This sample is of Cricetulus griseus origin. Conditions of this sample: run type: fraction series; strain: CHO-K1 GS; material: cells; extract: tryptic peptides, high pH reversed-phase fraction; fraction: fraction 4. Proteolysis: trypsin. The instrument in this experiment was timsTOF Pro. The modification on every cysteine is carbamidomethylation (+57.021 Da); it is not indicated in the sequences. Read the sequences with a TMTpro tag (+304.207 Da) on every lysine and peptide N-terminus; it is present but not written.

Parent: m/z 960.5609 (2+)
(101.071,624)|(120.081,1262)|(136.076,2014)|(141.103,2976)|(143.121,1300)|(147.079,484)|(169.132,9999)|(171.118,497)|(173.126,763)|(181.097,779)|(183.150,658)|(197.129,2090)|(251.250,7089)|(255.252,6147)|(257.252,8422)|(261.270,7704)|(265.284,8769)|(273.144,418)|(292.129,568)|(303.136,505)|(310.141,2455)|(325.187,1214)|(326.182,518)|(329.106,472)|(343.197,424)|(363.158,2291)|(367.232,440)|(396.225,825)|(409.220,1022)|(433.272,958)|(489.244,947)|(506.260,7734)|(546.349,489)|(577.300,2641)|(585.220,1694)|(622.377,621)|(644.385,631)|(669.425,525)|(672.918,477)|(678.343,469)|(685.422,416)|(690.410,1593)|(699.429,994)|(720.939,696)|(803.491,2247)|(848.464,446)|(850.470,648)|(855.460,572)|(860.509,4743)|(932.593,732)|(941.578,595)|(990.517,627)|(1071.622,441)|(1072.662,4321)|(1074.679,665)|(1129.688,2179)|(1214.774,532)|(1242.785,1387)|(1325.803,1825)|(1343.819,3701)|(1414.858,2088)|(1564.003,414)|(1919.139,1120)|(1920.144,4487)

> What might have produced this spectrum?
QLGSLGVLGITAPVQY [confident]

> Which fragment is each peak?
310.14,y2
506.26,y4
577.30,y5
678.34,y6
848.46,y8
433.27,b1
546.35,b2
690.41,b4
803.49,b5
860.51,b6
1072.66,b8
1129.69,b9
1242.79,b10
1343.82,b11
1414.86,b12
292.13,y2-H2O
941.58,b7-H2O
1325.80,b11-H2O
1214.77,a10
325.19,PVQ internal
343.20,GITA internal
396.23,APVQ internal
101.07,imm(Q)
136.08,imm(Y)

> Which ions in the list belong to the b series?
b1, b2, b4, b5, b6, b8, b9, b10, b11 and b12.

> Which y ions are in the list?
y2, y4, y5, y6 and y8.